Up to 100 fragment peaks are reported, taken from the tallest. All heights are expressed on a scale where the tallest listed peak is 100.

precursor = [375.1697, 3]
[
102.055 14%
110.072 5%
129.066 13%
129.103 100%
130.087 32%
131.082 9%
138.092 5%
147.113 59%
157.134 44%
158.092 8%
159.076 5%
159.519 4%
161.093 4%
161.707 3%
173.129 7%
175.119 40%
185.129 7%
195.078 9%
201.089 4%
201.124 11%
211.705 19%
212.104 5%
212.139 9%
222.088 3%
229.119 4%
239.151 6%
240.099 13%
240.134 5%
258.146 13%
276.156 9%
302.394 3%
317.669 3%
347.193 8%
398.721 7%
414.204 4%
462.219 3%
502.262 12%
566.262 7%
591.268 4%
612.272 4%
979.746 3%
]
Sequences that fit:
1. EQM[Oxidation]KEDAEK | very high
PTMs: oxidation on M3 | Formula: C44H74N12O20S | Intensity explained: 48% | Bond coverage: 5 of 8 | Source protein: Trigger factor (tig, P80698) | Measured neutral mass: 1122.487 Da | Residues the ladder does not order: E1-K4
Fragment ions: 147.113 is y1; 276.156 is y2; 347.193 is y3; 462.219 is y4; 591.268 is y5; 129.103 is y1-H2O; 130.087 is y1-NH3; 258.146 is y2-H2O; 240.099 is b2-H2O; 102.055 is a1

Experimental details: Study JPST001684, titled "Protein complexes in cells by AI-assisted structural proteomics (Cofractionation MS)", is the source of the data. Sample species: Bacillus subtilis subsp. subtilis str. 168. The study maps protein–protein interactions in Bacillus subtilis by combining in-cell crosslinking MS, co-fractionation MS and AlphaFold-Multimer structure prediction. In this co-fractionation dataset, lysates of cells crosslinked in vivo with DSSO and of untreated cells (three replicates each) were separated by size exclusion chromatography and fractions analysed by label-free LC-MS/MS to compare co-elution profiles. Experimental condition: strain: 168. Proteins were digested with trypsin. Instrument: Q Exactive.